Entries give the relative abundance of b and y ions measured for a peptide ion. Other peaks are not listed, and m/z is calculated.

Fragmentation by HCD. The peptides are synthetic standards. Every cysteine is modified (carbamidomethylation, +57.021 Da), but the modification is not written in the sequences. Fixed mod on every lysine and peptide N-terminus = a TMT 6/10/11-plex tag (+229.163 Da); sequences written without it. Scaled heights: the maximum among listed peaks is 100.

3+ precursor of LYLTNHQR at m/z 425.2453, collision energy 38
175.119, 36 "y1";
220.622, 17 "y3(2+)";
277.643, 3 "y4(2+)";
303.178, 36 "y2";
328.167, 2 "y5(2+)";
343.254, 88 "b1";
440.236, 24 "y3";
506.318, 100 "b2";
554.279, 26 "y4";
619.402, 25 "b3";
655.327, 19 "y5";
720.449, 7 "b4";
768.411, 3 "y6";
834.492, 4 "b5";
931.474, 1 "y7"

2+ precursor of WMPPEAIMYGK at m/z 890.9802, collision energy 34
376.276, 18 "y1";
416.250, 78 "b1";
433.297, 21 "y2";
547.290, 100 "b2";
596.361, 20 "y3";
617.839, 48 "y9(2+)";
644.343, 3 "b3";
727.401, 22 "y4";
840.485, 12 "y5";
870.438, 5 "b5";
911.522, 12 "y6";
941.475, 4 "b6";
1040.565, 5 "y7";
1054.559, 6 "b7";
1137.618, 24 "y8";
1185.600, 5 "b8";
1234.670, 87 "y9";
1348.663, 4 "b9";
1365.711, 16 "y10"

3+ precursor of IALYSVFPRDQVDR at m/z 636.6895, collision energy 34
175.119, 100 "y1";
290.146, 2 "y2";
343.254, 20 "b1";
414.291, 13 "b2";
443.230, 8 "y7(2+)";
516.765, 3 "y8(2+)";
517.273, 29 "y4";
527.375, 21 "b3";
566.299, 2 "y9(2+)";
609.815, 3 "y10(2+)";
632.300, 7 "y5";
638.884, 6 "b9(2+)";
690.439, 13 "b4";
696.398, 31 "b10(2+)";
747.889, 5 "y12(2+)";
760.427, 11 "b11(2+)";
777.471, 21 "b5";
783.407, 26 "y13(2+)";
809.961, 6 "b12(2+)";
867.475, 67 "b13(2+)";
1023.608, 5 "b7"

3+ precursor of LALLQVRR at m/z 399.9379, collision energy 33
175.119, 52 "y1";
215.648, 4 "y3(2+)";
279.677, 5 "y4(2+)";
331.220, 4 "y2";
336.219, 6 "y5(2+)";
343.254, 18 "b1";
392.761, 6 "y6(2+)";
414.291, 81 "b2";
428.280, 20 "y7(2+)";
430.288, 9 "y3";
512.347, 20 "b7(2+)";
527.375, 100 "b3";
558.347, 9 "y4";
640.460, 19 "b4";
671.431, 4 "y5";
768.518, 7 "b5";
784.515, 1 "y6";
855.552, 2 "y7";
867.586, 3 "b6"

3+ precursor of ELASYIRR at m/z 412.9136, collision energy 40
166.114, 2 "y2(2+)";
175.119, 94 "y1";
222.656, 3 "y3(2+)";
304.187, 3 "y4(2+)";
331.220, 31 "y2";
347.703, 4 "y5(2+)";
359.213, 100 "b1";
383.222, 6 "y6(2+)";
439.764, 11 "y7(2+)";
444.304, 21 "y3";
472.297, 62 "b2";
543.334, 36 "b3";
607.367, 2 "y4";
630.366, 22 "b4";
694.399, 5 "y5";
765.437, 7 "y6";
793.429, 3 "b5";
878.521, 2 "y7"

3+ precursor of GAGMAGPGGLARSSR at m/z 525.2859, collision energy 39
175.119, 60 "y1";
262.151, 8 "y2";
287.192, 15 "b1";
288.664, 4 "y5(2+)";
345.206, 3 "y6(2+)";
349.183, 24 "y3";
358.229, 18 "b2";
373.717, 4 "y7(2+)";
415.250, 95 "b3";
450.754, 14 "y9(2+)";
479.265, 15 "y10(2+)";
514.783, 9 "y11(2+)";
546.291, 100 "b4";
580.304, 7 "y12(2+)";
608.814, 9 "y13(2+)";
613.337, 6 "b12(2+)";
617.328, 44 "b5";
644.333, 10 "y14(2+)";
674.349, 76 "b6";
700.369, 9 "b14(2+)";
746.427, 4 "y7";
803.448, 5 "y8";
828.424, 5 "b8";
885.445, 13 "b9";
900.501, 5 "y9";
957.522, 10 "y10";
1028.560, 4 "y11"

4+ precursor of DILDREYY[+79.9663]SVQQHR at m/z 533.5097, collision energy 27
156.593, 5 "y2(2+)";
175.119, 25 "y1";
220.622, 4 "y3(2+)";
284.651, 29 "y4(2+)";
312.178, 28 "y2";
334.185, 8 "y5(2+)";
345.197, 11 "b1";
377.701, 2 "y6(2+)";
421.750, 6 "b5(2+)";
440.236, 60 "y3";
458.281, 11 "b2";
482.549, 12 "y10(3+)";
486.272, 10 "b6(2+)";
499.216, 2 "y7(2+)";
567.803, 61 "b7(2+)";
568.295, 100 "y4";
571.365, 3 "b3";
596.281, 8 "y13(3+)";
652.973, 6 "b13(3+)";
667.363, 4 "y5";
686.392, 11 "b4";
689.318, 44 "b8(2+)";
732.834, 92 "b9(2+)";
780.833, 3 "y11(2+)";
782.368, 28 "b10(2+)";
846.398, 13 "b11(2+)";
910.427, 5 "b12(2+)"

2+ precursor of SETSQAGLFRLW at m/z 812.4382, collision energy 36
205.097, 16 "y1";
317.202, 26 "b1";
318.181, 16 "y2";
446.245, 44 "b2";
474.282, 10 "y3";
547.292, 21 "b3";
621.351, 9 "y4";
634.325, 21 "b4";
653.851, 93 "b10(2+)";
710.393, 22 "b11(2+)";
762.383, 50 "b5";
791.456, 26 "y6";
833.420, 44 "b6";
862.493, 29 "y7";
890.442, 100 "b7";
990.552, 18 "y8";
1003.526, 66 "b8";
1077.584, 32 "y9";
1150.594, 24 "b9";
1178.632, 50 "y10";
1307.674, 28 "y11"

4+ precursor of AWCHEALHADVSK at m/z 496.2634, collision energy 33
232.158, 2 "y2(2+)";
281.692, 2 "y3(2+)";
301.207, 4 "b1";
376.276, 21 "y1";
392.692, 10 "b4(2+)";
412.204, 24 "b8(3+)";
435.884, 4 "b9(3+)";
445.912, 2 "y10(3+)";
457.213, 22 "b5(2+)";
463.308, 76 "y2";
474.226, 100 "b10(3+)";
487.287, 6 "b2";
492.732, 49 "b6(2+)";
499.795, 2 "y7(2+)";
507.249, 3 "b11(3+)";
536.259, 2 "b12(3+)";
549.274, 28 "b7(2+)";
562.376, 25 "y3";
599.835, 7 "y9(2+)";
617.803, 10 "b8(2+)";
647.317, 14 "b3";
653.322, 1 "b9(2+)";
668.365, 6 "y10(2+)";
677.403, 25 "y4";
710.835, 11 "b10(2+)";
748.440, 9 "y5";
784.376, 1 "b4";
885.499, 1 "y6";
913.419, 1 "b5";
984.456, 2 "b6";
1097.540, 4 "b7"

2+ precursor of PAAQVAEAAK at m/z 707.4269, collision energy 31
327.223, 6 "b1";
376.276, 100 "y1";
398.260, 71 "b2";
447.313, 41 "y2";
469.297, 70 "b3";
518.350, 67 "y3";
597.356, 81 "b4";
647.393, 37 "y4";
696.424, 93 "b5";
718.430, 97 "y5";
767.461, 28 "b6";
817.498, 45 "y6";
896.504, 43 "b7";
945.557, 44 "y7";
967.541, 19 "b8";
1016.594, 27 "y8";
1038.578, 23 "b9";
1087.631, 10 "y9"